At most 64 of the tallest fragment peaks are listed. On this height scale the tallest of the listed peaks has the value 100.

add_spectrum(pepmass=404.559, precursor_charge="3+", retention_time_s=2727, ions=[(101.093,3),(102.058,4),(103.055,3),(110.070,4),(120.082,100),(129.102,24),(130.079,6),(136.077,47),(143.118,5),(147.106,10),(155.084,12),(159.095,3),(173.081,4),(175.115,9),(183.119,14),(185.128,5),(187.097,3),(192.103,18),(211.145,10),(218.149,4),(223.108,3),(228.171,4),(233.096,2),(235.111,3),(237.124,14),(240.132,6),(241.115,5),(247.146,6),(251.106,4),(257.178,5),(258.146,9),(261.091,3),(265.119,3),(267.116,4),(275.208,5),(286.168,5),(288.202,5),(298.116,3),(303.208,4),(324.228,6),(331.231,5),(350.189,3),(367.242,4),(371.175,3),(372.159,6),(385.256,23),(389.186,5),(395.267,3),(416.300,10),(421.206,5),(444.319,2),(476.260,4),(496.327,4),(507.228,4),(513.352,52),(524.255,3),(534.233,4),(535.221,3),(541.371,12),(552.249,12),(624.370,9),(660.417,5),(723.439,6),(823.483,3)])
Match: KEMYFPLRK [0.45]; alternatively KEMYFPIRK [0.45]; alternatively EKMYFPLRK [0.05]
Neutral mass: 1210.655 Da
Fragment annotation, taking the likeliest candidate: {"120.082": "Imm-F", "129.102": "y1-18", "136.077": "Imm-Y", "211.145": "int(PL)", "233.096": "int(EM-28)", "240.132": "b2-18", "241.115": "b2-17", "257.178": "y4^2", "258.146": "b2", "261.091": "int(EM)", "303.208": "y2", "371.175": "b3-18", "372.159": "b3-17", "389.186": "b3", "416.300": "y3", "496.327": "y4-17", "513.352": "y4", "524.255": "a4", "534.233": "b4-18", "535.221": "b4-17", "552.249": "b4", "660.417": "y5", "823.483": "y6"}

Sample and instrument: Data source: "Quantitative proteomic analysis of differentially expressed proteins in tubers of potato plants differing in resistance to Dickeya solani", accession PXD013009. Organism of origin: Solanum tuberosum. Experimental condition: material: tuber tissue. The digest was prepared with trypsin. Note that the instrument was Q Exactive.